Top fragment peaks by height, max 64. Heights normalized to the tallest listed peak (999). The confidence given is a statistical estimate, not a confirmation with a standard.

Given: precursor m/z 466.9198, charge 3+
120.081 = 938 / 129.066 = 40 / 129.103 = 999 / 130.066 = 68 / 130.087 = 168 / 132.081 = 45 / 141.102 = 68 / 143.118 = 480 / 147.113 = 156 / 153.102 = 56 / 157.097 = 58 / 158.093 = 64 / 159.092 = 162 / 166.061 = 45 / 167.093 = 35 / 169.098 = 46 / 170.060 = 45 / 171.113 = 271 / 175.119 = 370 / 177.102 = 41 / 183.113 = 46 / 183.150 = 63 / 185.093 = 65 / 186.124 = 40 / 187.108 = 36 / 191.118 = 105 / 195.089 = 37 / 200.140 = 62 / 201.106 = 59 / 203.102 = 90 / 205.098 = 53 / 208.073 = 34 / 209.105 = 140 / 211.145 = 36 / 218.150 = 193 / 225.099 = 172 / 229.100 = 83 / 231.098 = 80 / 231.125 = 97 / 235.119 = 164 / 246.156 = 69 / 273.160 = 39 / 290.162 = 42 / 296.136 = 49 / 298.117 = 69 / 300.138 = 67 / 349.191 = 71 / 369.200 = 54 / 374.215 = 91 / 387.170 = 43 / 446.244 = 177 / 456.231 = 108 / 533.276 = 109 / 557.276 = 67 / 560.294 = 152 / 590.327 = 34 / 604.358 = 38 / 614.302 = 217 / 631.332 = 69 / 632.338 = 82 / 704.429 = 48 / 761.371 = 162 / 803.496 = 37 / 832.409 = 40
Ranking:
1) TKHAVTEVSPMAK (90%)
Monoisotopic mass: 1397.7337 Da; Precursor error: +2.8 ppm; Share of listed intensity explained: 26%; Backbone bonds with an ion: 6 of 12; Observed mass: 1397.738 Da; Order not fixed by the main ion series: T1-E7
Identified fragments:
129.103,y1-H2O
130.087,y1-NH3
147.113,y1
200.140,y2-H2O
218.150,y2
349.191,y3
446.244,y4
533.276,y5
632.338,y6

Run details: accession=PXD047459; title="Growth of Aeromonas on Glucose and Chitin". Species listed for the study: Aeromonas bestiarum and Aeromonas rivuli. The sample: strain: DSM 13956; material: culture supernatant (secretome); medium: M9 minimal medium with amorphous chitin 0.5 g/L. The peptides result from digestion with trypsin. Spectra were recorded on Q Exactive HF using HCD fragmentation.